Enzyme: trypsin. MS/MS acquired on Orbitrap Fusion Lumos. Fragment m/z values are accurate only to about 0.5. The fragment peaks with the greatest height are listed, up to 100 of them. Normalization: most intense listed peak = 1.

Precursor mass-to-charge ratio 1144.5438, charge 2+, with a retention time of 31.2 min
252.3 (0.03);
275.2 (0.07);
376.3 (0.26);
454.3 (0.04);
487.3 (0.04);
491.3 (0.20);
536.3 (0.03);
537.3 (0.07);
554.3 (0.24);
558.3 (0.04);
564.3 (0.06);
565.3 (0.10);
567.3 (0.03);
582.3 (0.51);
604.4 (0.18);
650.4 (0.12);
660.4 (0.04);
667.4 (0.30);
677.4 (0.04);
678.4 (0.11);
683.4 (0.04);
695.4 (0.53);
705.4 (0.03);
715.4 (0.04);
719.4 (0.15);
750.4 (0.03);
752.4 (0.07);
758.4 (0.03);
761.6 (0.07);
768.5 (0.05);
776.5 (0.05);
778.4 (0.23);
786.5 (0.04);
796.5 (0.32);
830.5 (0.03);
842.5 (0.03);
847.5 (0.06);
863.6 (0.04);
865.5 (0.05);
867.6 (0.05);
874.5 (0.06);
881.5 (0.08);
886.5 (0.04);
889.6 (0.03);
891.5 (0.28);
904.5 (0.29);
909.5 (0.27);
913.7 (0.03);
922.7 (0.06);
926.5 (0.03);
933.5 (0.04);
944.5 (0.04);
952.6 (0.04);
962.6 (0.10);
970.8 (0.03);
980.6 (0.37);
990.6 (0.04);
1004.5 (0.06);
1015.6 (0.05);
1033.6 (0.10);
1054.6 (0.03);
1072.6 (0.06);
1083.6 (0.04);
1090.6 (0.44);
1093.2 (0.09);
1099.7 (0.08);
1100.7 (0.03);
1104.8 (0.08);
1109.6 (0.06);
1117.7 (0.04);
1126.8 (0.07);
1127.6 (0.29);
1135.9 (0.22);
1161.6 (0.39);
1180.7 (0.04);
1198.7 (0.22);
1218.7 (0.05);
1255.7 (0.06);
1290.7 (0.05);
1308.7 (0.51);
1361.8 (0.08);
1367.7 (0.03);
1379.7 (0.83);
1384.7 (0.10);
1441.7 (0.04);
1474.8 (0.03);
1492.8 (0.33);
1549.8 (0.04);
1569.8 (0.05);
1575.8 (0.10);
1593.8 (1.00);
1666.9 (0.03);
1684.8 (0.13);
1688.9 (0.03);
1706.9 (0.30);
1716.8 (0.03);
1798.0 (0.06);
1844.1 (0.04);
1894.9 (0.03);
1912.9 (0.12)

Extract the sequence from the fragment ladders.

Precursor at m/z 1144.5438 and 2+, hence neutral mass 2287.073 Da.

Take water plus a proton (19.018) as the start and read the y series from the C-terminus:
y? 275.2: +256.2 = possibly K/Q + K/Q
y? 376.3: +101.1 = T
y? 491.3: +115.0 = D
y? 604.4: +113.1 = L/I
y? 719.4: +115.0 = D
y? 847.5: +128.1 = K/Q
y? 904.5: +57.0 = G
y? 1033.6: +129.1 = E
y? 1090.6: +57.0 = G
y? 1161.6: +71.0 = A
y? 1308.7: +147.1 = F
y? 1379.7: +71.0 = A
y? 1492.8: +113.1 = L/I
y? 1593.8: +101.0 = T
y? 1706.9: +113.1 = L/I
y? 1844.1: +137.2 = H
Subtract the last y ion from the whole peptide (MH+): 444.0 = an open gap

b series, read from the N-terminus, beginning at a proton (1.007):
b? 582.3: +581.3 = an open gap
b? 695.4: +113.1 = L/I
b? 796.5: +101.1 = T
b? 909.5: +113.0 = L/I
b? 980.6: +71.1 = A
b? 1127.6: +147.0 = F
b? 1198.7: +71.1 = A
b? 1255.7: +57.0 = G
b? 1384.7: +129.0 = E
b? 1441.7: +57.0 = G
b? 1569.8: +128.1 = K/Q
b? 1684.8: +115.0 = D
b? 1798.0: +113.2 = L/I
b? 1912.9: +114.9 = D

So far the sequence reads {444.0}HLTLAFAGEG(K/Q)DLDT{256.2}, with masses in place of the unread parts. Each L may be isoleucine.

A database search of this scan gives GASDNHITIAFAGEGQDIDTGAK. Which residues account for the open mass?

- GASDN: calculated 444.160, observed 444.0
- GAK: calculated 256.154, observed 256.2
Whole peptide: calculated 2287.072 Da, measured 2287.073.

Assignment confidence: 99%
Peak identities:
- y3+, 275.2
- y4+, 376.3
- y5+, 491.3
- y6+, 604.4
- y7+, 719.4
- y8+, 847.5
- y9+, 904.5
- y10+, 1033.6
- y11+, 1090.6
- y12+, 1161.6
- y13+, 1308.7
- y14+, 1379.7
- y15+, 1492.8
- y16+, 1593.8
- y17+, 1706.9
- y18+, 1844.1
- y18++, 922.7
- b6+, 582.3
- b7+, 695.4
- b8+, 796.5
- b9+, 909.5
- b10+, 980.6
- b11+, 1127.6
- b12+, 1198.7
- b13+, 1255.7
- b14+, 1384.7
- b15+, 1441.7
- b16+, 1569.8
- b17+, 1684.8
- b18+, 1798.0
- b19+, 1912.9
- y8-NH3+, 830.5
- y9-H2O+, 886.5
- y10-H2O+, 1015.6
- y11-H2O+, 1072.6
- y13-H2O+, 1290.7
- y14-H2O+, 1361.8
- y15-H2O+, 1474.8
- y16-H2O+, 1575.8
- y17-H2O+, 1688.9
- b6-NH3+, 565.3
- b7-H2O+, 677.4
- b7-NH3+, 678.4
- b8-H2O+, 778.4
- b9-H2O+, 891.5
- b10-H2O+, 962.6
- b11-H2O+, 1109.6
- b12-H2O+, 1180.7
- b14-NH3+, 1367.7
- b17-H2O+, 1666.9
- b19-H2O+, 1894.9
- a6+, 554.3
- a7+, 667.4
- a8+, 768.5
- a9+, 881.5
- a10+, 952.6
- a11+, 1099.7
- precursor-H2O++, 1135.9